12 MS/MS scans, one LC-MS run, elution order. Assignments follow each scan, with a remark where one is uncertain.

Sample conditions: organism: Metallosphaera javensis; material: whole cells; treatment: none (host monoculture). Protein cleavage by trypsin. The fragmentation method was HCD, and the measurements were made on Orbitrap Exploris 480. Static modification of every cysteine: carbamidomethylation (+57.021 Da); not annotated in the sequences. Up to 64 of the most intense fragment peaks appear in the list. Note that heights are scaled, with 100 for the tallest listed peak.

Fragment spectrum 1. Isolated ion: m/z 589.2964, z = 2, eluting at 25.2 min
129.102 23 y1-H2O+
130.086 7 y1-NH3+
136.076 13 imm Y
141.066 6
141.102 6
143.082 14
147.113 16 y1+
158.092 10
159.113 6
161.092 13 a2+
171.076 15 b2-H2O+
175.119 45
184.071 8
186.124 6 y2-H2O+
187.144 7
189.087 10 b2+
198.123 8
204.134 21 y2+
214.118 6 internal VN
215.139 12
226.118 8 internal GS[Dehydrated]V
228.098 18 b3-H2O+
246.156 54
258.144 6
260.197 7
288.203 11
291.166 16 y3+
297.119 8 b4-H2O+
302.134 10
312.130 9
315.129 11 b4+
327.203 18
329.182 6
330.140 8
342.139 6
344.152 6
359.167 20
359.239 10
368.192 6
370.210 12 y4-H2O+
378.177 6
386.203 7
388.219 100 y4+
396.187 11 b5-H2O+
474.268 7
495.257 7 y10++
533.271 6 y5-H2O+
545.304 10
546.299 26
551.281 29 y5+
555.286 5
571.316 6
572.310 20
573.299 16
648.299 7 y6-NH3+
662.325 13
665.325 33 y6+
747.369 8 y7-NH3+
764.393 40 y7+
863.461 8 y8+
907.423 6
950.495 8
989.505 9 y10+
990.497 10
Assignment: STGS[Dehydrated]VVNYPSGK - 55%; ST[Dehydrated]GSVVNYPSGK - 15%; S[Dehydrated]TGSVVNYPSGK - 15%; other - 15%
Observed mass: 1176.578 Da

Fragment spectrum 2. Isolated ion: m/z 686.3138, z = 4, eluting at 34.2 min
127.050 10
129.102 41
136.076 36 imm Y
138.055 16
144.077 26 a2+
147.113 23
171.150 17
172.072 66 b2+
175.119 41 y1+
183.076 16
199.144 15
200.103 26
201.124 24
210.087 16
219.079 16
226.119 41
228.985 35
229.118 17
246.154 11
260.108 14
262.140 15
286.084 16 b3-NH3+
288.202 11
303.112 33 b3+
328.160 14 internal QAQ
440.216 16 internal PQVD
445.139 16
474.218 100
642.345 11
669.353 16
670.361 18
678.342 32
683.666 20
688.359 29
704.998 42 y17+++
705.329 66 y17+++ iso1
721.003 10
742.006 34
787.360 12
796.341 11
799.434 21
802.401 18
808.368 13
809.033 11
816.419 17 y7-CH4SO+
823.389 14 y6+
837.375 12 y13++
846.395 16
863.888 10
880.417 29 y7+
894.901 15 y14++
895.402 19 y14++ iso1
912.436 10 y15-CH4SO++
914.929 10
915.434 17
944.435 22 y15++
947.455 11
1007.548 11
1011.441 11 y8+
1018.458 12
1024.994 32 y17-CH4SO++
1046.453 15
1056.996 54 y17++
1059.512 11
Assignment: NGMQAQPQVDKNYEQMGPMM[Oxidation]MK[Methyl]R - 15%; NGMQAQPQVDKNYEQMGPMMM[Oxidation]K[Methyl]R - 10%; NGMQAQPQVDKNYEQMGPM[Oxidation]MMK[Methyl]R - 10%; other - 65%
Observed mass: 2741.226 Da

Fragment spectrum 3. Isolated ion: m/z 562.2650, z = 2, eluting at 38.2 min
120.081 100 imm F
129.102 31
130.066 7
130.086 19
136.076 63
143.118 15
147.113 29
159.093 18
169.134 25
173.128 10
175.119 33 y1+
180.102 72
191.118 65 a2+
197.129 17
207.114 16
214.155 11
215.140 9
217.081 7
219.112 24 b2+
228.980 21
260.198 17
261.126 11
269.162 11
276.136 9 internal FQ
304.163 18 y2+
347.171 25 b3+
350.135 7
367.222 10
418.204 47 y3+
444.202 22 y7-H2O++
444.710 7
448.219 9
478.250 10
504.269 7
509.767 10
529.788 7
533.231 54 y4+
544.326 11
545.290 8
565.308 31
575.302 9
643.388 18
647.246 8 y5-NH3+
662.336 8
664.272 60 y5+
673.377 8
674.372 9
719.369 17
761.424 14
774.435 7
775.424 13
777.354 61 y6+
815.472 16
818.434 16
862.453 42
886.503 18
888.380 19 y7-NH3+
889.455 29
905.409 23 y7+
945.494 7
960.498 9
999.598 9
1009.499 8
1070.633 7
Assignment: AFQLMN[Deamidated]NER - 85%; AFQLMNN[Deamidated]ER - 10%
Calculated monoisotopic mass: 1122.5128 Da | Precursor mass error: +2.4 ppm | Observed mass: 1122.515 Da

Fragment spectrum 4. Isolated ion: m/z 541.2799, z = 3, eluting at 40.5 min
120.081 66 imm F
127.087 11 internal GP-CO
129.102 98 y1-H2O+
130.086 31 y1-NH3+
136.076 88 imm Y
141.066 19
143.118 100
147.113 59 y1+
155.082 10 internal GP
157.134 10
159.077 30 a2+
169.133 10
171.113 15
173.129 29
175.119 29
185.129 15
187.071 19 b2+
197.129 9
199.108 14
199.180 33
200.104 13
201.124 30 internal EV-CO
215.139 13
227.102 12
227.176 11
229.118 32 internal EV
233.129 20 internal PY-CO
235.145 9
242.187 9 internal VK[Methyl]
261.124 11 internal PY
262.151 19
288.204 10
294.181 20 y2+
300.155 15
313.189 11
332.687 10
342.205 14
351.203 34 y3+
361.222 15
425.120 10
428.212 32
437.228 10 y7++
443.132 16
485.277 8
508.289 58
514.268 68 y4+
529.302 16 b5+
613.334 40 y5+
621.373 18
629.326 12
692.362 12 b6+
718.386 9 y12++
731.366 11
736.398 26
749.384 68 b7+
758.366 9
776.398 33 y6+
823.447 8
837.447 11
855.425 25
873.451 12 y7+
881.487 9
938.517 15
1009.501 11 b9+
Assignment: GEVK[Methyl]TYGPYVYGFK - 80%; other - 20%
Observed mass: 1620.818 Da

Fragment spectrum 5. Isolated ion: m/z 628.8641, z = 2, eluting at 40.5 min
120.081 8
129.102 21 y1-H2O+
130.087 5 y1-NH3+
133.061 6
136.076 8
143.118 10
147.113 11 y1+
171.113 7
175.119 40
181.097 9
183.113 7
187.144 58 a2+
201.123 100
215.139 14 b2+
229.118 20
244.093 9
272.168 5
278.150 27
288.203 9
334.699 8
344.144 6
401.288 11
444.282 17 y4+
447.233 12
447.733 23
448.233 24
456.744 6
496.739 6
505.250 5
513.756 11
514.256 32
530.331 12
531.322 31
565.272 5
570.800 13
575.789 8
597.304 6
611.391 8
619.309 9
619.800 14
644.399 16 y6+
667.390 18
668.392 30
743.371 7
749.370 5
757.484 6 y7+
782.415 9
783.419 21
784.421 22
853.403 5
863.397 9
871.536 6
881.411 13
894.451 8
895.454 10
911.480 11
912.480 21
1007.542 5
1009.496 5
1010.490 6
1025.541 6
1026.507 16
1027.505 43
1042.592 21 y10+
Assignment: TLGNNLISPTVK - 98%
Calculated monoisotopic mass: 1255.7136 Da | Precursor mass error: +0.0 ppm | Observed mass: 1255.714 Da

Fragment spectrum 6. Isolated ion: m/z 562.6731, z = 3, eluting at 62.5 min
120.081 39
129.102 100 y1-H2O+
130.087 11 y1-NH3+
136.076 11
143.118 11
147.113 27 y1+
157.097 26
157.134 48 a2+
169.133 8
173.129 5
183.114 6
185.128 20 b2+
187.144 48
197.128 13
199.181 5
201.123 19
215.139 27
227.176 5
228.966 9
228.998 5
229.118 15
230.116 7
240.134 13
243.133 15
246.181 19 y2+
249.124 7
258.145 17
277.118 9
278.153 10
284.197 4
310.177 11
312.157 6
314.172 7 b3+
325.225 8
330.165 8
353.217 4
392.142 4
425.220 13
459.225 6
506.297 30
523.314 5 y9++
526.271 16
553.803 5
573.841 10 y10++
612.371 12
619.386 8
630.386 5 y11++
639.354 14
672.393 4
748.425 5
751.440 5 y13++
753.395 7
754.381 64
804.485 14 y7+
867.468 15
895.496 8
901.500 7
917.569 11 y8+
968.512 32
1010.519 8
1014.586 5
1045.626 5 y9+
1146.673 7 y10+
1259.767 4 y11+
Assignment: ALELLTQISTK[Methyl]IDVK - 55%; ALELLTQISTKID[Methyl]VK - 35%; other - 10%
Observed mass: 1684.997 Da

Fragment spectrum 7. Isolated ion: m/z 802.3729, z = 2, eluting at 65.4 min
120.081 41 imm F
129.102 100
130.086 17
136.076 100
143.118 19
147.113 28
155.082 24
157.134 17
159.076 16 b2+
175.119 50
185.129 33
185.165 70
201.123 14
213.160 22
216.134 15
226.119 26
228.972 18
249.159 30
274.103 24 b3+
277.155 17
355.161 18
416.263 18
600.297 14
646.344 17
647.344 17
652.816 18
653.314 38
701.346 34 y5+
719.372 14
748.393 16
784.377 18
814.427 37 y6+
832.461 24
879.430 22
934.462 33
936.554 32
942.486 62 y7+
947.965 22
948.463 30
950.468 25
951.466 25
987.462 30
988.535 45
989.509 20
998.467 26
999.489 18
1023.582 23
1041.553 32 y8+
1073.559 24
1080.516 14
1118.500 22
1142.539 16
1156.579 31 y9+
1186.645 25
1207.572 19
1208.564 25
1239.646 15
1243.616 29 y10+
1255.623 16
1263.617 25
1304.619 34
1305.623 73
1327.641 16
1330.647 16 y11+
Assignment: TGDSSDVQLAFM[Oxidation]FR[Methyl] - 25%; other - 75%
Observed mass: 1602.731 Da

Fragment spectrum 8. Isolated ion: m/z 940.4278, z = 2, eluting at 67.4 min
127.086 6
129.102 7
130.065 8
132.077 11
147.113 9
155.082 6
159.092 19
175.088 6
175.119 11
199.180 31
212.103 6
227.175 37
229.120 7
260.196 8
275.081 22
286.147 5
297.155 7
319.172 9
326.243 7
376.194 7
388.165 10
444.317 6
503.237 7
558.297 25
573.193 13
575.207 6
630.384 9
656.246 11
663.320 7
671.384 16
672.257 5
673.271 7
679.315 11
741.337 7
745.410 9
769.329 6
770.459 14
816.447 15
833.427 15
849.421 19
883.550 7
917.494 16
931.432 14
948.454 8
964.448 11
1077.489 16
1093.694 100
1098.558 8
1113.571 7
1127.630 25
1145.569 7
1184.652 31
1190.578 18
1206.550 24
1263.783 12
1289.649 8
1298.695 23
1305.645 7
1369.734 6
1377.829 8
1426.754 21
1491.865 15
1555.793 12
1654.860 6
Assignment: unknown
Observed mass: 1878.841 Da

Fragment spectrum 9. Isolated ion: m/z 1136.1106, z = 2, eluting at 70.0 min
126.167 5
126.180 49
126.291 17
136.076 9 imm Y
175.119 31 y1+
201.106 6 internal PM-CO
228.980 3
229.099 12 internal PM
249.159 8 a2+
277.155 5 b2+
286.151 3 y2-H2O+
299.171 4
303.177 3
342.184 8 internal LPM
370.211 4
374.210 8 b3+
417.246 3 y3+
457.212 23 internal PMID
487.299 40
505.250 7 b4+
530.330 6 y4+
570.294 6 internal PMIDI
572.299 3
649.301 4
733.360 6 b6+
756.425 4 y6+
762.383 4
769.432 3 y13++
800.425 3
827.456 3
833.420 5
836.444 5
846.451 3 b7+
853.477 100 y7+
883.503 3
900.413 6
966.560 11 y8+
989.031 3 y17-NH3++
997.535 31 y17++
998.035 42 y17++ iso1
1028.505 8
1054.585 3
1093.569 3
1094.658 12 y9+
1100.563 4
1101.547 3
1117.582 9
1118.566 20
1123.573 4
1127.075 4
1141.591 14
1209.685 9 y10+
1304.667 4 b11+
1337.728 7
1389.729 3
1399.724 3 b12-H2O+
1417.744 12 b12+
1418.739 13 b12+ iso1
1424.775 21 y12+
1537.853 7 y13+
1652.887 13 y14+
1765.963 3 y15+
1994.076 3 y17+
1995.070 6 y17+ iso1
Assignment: YLPMIDISQDKIPPEILER at M+1 - 99%
Calculated monoisotopic mass: 2269.2028 Da | Observed mass: 2270.207 Da (M+1 peak)

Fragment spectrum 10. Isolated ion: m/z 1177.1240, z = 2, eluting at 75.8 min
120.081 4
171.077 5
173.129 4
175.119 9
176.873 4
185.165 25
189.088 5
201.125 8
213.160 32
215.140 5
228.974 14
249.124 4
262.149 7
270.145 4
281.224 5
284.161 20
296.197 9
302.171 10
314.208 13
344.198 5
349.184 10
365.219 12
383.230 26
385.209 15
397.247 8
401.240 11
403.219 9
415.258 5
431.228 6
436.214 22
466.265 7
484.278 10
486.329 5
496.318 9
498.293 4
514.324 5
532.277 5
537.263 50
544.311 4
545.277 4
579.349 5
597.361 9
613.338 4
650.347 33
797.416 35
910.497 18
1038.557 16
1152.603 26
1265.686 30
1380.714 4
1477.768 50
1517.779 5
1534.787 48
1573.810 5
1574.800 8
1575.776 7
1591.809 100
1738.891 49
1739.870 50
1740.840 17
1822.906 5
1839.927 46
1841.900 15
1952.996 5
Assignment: no reliable match
Observed mass: 2352.233 Da

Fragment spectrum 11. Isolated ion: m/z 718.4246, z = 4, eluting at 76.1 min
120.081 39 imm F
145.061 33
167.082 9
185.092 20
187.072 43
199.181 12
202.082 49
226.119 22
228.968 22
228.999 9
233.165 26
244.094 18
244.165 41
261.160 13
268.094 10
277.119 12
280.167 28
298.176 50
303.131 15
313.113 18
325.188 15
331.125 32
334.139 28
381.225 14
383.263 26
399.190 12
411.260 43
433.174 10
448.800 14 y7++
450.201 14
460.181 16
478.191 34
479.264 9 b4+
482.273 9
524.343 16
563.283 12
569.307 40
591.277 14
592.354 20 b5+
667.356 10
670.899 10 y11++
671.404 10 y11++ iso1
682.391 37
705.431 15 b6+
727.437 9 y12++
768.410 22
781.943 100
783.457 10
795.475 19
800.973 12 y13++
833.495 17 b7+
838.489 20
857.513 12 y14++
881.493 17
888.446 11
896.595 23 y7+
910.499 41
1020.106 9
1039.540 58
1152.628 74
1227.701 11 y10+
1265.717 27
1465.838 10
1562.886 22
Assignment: HIVEILQPQVIFLIESDPE[Methyl]LILK[Methyl]R - 35%; other - 65%
Observed mass: 2869.669 Da

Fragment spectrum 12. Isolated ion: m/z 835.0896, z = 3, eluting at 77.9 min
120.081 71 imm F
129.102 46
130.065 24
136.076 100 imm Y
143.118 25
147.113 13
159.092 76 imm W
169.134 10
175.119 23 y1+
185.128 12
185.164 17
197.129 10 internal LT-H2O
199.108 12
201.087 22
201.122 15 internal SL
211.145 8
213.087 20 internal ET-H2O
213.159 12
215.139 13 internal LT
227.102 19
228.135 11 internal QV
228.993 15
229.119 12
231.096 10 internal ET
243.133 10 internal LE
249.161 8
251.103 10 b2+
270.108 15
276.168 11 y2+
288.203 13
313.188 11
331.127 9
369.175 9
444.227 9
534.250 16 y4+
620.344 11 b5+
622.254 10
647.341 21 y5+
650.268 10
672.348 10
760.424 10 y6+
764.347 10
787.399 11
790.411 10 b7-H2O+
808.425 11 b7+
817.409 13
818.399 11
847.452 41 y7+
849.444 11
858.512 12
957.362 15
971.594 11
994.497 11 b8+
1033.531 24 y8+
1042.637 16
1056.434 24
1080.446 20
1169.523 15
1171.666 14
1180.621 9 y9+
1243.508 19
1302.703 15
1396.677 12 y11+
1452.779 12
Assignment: SYK[Methyl]QVSTWLTDFWSLLEETR - 85%; other - 15%
Calculated monoisotopic mass: 2502.2431 Da | Precursor mass error: +1.5 ppm | Observed mass: 2502.247 Da